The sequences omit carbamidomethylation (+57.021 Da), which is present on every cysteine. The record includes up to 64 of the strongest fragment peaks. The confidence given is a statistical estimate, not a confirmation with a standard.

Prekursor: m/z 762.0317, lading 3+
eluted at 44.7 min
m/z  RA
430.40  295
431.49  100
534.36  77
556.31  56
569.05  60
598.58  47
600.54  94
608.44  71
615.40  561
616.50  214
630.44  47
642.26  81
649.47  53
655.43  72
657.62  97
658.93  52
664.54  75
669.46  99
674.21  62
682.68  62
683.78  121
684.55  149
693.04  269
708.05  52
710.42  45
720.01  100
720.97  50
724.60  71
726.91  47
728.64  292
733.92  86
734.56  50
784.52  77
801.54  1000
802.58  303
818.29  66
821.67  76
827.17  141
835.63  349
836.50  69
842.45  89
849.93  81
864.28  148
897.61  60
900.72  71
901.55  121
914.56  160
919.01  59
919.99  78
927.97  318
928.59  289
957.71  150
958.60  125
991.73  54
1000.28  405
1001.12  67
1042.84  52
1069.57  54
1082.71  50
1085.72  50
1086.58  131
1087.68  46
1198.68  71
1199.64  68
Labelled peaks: 430.40 (y4), 615.40 (y6), 801.54 (y7), 900.72 (y8), 957.71 (y9), 1085.72 (y10), 1198.68 (y11), 849.93 (y16(2+)), 1000.28 (y19(2+)), 901.55 (b9), 1086.58 (b11), 664.54 (b13(2+)), 835.63 (b16(2+)), 864.28 (b17(2+)), 927.97 (b18(2+)), 784.52 (y7-NH3), 431.49 (y4+i), 616.50 (y6+i), 802.58 (y7+i), 1087.68 (b11+i)
Matches:
#1 DGIN[Deamidated]GEKGEQGLQGVWGQPGEK (fair, 70%)
#2 DGINGEKGEQGLQ[Deamidated]GVWGQPGEK (speculative, 15%)
#3 DGINGEKGEQ[Deamidated]GLQGVWGQPGEK (speculative, 10%)
Localization is not certain.
Source protein: Collagen alpha-1(IV) chain (Col4a1, P08120)

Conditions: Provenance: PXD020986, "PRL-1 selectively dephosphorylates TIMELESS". Organism(s): Drosophila melanogaster. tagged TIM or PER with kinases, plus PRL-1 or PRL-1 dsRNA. The sample: strain: S2; material: cells, immunoprecipitated gel band. The proteins had been digested by trypsin. The measurements used LTQ Orbitrap Elite as the mass spectrometer and CID for fragmentation. Fragment m/z values are accurate only to about 0.5.